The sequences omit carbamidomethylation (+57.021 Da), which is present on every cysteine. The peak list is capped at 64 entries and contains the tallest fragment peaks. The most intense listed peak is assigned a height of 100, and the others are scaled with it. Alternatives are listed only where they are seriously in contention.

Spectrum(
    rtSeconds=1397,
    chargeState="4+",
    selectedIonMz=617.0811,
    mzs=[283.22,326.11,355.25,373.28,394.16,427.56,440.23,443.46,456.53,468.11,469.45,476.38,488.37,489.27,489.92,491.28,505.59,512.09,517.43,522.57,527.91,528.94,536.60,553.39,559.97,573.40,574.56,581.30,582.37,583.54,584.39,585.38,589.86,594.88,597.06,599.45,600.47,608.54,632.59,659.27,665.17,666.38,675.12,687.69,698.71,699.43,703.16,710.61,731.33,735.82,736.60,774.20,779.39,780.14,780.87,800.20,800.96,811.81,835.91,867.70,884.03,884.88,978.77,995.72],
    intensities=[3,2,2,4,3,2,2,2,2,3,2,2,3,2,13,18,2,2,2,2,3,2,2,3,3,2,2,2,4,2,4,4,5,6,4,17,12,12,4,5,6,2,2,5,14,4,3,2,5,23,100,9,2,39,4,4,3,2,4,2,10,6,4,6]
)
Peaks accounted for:
  582.37 y6
  594.88 y13^2
  735.82 y16^2 +PGQ
  491.28 y16^3
  884.03 y19^2 +PAQ
  698.71 y22^3 +TPK
  780.14 y24^3 +ED
  699.43 b6
  355.25 b3-H2O
  583.54 y6 13C
Putative IDs:
- KEDTPKPAQPGQAPRPAGGAPAAPR	firm, 99%
Modified residues: none; Molecular formula: C106H173N35O33; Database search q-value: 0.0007; Precursor neutral mass: 2464.295 Da

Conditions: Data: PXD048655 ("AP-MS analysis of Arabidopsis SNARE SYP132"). The sample is from Arabidopsis thaliana. Enzymatic digestion was performed using trypsin. Spectra were recorded on LTQ Orbitrap Elite using CID fragmentation. Expect fragment mass errors of up to 0.5 m/z.